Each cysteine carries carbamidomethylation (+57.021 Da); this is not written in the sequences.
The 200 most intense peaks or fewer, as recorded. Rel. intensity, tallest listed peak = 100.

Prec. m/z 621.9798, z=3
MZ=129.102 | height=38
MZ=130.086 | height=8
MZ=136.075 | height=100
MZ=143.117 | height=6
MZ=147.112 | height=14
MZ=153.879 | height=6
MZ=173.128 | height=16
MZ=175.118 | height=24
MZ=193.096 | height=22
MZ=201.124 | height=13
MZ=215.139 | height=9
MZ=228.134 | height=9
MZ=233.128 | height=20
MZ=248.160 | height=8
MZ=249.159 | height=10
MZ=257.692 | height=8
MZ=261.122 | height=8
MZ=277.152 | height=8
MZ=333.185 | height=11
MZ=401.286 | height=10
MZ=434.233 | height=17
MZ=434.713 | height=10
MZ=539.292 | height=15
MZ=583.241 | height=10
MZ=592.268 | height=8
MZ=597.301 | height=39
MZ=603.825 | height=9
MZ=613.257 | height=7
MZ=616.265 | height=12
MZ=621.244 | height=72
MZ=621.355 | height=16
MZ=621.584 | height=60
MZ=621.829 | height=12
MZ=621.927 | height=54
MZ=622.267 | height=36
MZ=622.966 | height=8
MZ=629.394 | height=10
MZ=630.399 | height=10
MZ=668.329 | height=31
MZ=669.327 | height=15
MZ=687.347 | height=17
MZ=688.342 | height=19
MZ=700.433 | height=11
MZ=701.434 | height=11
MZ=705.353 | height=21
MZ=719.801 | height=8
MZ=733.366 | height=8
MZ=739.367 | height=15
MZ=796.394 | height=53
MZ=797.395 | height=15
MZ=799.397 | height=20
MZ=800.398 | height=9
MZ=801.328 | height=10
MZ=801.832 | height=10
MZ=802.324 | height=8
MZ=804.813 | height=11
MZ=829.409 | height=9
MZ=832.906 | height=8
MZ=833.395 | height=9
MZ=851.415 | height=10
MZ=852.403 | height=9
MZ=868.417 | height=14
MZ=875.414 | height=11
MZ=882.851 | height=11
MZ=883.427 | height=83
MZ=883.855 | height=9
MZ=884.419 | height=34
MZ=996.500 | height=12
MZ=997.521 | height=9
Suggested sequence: QTGFSAIYLSGAAYTASR
Confidence: high, 99%
Next best: -
Elemental formula: C83H126N22O27
Calculated monoisotopic mass: 1862.9163 Da
Mass error: +0.7 ppm
Bonds covered: 11 of 17
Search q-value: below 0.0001
Protein match: Methylisocitrate lyase (BATR1942_10365, A0ABM5LYM6)
Residues: 44-61
Precursor neutral mass: 1862.918 Da
Order not fixed by the main ion series: Q1-A6, A16-S17
Interpreted peaks:
ion	m/z
imm. Y	136.075
int. LS-CO	173.128
y1	175.118
int. LS	201.124
int. IY-CO	249.159
int. IY	277.152
y3	333.185
y4	434.233
b6	592.268
y5	597.301
y6	668.329
y6 isotope	669.327
b7-H2O	687.347
b7-NH3	688.342
b7	705.353
y7	739.367
y8	796.394
y8 isotope	797.395
b8	868.417
y9	883.427
y10	996.500

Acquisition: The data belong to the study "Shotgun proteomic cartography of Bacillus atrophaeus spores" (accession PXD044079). Origin (species): Bacillus atrophaeus ATCC 9372. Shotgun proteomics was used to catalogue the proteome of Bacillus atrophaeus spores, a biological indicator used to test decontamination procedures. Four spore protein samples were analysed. Conditions of this sample: strain: ATCC 9372; material: spores; extract: SDS-PAGE single band, trypsin digest. The digestion used trypsin. Recorded on Q Exactive HF.